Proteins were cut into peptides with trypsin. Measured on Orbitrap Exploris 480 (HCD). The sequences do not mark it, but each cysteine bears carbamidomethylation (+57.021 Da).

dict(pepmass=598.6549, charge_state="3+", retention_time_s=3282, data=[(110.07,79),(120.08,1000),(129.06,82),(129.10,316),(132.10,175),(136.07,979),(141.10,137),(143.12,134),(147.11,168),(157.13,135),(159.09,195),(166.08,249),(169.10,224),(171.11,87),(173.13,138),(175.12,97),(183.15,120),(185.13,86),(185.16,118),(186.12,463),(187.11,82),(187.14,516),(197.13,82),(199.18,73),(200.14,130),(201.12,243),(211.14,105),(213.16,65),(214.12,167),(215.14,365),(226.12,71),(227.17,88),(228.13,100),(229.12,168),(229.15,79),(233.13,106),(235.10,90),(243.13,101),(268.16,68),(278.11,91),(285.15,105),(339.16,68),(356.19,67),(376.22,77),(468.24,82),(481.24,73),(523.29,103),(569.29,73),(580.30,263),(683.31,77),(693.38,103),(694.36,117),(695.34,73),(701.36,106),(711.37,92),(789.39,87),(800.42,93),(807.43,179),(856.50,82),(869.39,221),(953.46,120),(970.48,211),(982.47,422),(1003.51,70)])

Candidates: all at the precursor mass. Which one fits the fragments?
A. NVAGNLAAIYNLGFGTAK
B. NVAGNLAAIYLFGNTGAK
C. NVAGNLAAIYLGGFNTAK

A
Match counts for b and y ions: 10 for A, 8 for B and 8 for C.

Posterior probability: 99%
Fragment matches:
ion	m/z
imm. F	120.08
internal-AG	129.06
y_1-H2O	129.10
imm. Y	136.07
internal-VA-CO	143.12
y_1	147.11
internal-LA-CO	157.13
internal-VA	171.11
internal-LA	185.13
a_2	186.12
y_2-H2O	200.14
y_2-NH3	201.12
b_2	214.12
internal-NL	228.13
internal-YN	278.11
b_3	285.15
internal-AGNL	356.19
y_4	376.22
y_5	523.29
y_11-NH3++	569.29
y_6	580.30
y_7	693.38
b_8	711.37
y_8	807.43
y_9-NH3	953.46
y_9	970.48